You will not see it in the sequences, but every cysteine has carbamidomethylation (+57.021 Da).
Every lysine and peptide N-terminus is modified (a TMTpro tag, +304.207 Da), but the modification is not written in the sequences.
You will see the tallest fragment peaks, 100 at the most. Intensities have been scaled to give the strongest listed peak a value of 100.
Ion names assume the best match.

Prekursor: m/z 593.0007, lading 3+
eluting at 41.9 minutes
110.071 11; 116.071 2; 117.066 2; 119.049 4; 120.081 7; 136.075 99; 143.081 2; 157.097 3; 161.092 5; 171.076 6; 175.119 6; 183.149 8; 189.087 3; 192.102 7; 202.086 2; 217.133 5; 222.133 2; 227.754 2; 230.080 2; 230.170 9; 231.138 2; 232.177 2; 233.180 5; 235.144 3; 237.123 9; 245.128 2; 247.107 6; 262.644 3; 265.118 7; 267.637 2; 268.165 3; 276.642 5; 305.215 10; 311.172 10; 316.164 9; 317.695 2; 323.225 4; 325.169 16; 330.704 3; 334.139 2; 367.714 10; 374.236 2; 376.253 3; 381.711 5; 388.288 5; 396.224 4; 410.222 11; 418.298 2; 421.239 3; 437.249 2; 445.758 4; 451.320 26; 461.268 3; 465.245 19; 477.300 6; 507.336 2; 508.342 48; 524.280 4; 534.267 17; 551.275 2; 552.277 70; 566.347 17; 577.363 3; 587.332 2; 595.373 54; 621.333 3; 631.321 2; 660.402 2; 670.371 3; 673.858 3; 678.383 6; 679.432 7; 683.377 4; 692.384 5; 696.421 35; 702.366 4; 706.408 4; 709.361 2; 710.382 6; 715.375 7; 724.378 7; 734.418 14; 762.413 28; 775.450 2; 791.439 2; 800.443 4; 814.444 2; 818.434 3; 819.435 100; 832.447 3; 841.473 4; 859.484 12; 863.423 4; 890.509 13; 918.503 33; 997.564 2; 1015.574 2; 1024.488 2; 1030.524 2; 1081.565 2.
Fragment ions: 451.320 -> y1 +K, 508.342 -> y2 +G, 595.373 -> y3 +S, 696.421 -> y4 +T, 859.484 -> y5 +Y, 1015.574 -> y7 +GV, 465.245 -> b1 +C, 552.277 -> b2 +S, 762.413 -> b4 +PI, 819.435 -> b5 +G, 918.503 -> b6 +V, 1081.565 -> b7 +Y, 577.363 -> y3-H2O, 841.473 -> y5-H2O, 421.239 -> y5-H2O(2+), 997.564 -> y7-H2O, 534.267 -> b2-H2O, 631.321 -> b3-H2O, 437.249 -> a1, 524.280 -> a2, 621.333 -> a3, 734.418 -> a4, 791.439 -> a5, 890.509 -> a6, 157.097 -> int. GV, 161.092 -> int. TS-CO, 171.076 -> int. TS-H2O, 189.087 -> int. TS, 237.123 -> int. YT-CO, 247.107 -> int. YT-H2O, 265.118 -> int. YT, 268.165 -> int. PIG, 136.075 -> immonium Y, 305.215 -> tag ion
Leading candidate: CSPIGVYTSGK
Confidence in the match: 0.99
Mods: only the fixed ones | Formula: C66[13C]14H131N15[15N]4O23S | Calculated monoisotopic mass: 1775.9737 Da | Mass error: +3.7 ppm | Matched intensity: 68% | Cleavages seen: 9 of 10 | Source protein: DNA replication licensing factor MCM5 (MCM5, P33992) | Location: 397-407 | Organism: Homo sapiens | Neutral mass: 1775.980 Da | Residues whose order the peaks leave open: P3-I4

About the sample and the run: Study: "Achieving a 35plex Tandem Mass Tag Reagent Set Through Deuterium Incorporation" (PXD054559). Taxonomy: Homo sapiens. Sample details: material: cells. Digested with trypsin. MS2 fragmentation method: HCD.